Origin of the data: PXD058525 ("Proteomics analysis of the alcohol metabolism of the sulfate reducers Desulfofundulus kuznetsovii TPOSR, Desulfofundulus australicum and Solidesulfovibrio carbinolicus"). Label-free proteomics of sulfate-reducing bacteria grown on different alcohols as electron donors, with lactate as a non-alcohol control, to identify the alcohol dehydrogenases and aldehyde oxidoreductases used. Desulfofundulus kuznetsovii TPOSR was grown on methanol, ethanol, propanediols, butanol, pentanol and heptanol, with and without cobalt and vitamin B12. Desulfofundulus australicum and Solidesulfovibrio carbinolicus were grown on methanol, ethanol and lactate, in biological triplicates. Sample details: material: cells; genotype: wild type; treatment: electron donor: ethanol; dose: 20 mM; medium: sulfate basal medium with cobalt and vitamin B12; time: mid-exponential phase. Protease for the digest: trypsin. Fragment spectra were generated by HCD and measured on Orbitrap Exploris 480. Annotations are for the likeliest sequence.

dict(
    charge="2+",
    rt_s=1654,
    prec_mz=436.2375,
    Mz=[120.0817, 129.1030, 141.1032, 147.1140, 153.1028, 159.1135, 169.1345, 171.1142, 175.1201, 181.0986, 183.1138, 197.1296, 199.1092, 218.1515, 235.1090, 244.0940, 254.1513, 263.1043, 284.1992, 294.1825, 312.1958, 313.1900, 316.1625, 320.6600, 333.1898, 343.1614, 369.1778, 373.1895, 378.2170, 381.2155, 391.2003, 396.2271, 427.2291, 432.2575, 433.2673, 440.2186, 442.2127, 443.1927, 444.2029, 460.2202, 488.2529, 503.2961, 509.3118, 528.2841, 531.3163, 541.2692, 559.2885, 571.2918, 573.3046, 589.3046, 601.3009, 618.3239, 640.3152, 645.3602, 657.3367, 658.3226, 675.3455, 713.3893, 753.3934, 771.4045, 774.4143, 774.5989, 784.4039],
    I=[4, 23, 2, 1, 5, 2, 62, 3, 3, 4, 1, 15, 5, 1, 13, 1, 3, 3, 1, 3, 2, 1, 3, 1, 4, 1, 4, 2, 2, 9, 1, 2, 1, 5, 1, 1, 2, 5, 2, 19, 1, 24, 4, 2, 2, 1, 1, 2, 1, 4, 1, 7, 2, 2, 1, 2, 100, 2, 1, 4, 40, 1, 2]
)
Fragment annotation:
m/z 175.1201: y1
m/z 333.1898: y3
m/z 432.2575: y4
m/z 503.2961: y5
m/z 618.3239: y6
m/z 675.3455: y7
m/z 774.4143: y8
m/z 197.1296: b2
m/z 254.1513: b3
m/z 369.1778: b4
m/z 440.2186: b5
m/z 316.1625: y3-NH3
m/z 601.3009: y6-NH3
m/z 657.3367: y7-H2O
m/z 658.3226: y7-NH3
m/z 169.1345: a2
m/z 427.2291: p-H2O²⁺
m/z 171.1142: internal-AV
m/z 244.0940: internal-GDA
m/z 343.1614: internal-VGDA
Leading candidate: PVGDAVTGR (99%)
Calculated monoisotopic mass: 870.4559 Da
Share of listed intensity explained: 65%
Source protein: ATP synthase subunit alpha (atpA, A0A4P6HP40)
Residues: 98-106
Termini: one end was not made by the enzyme
Order not fixed by the main ion series: T7-G8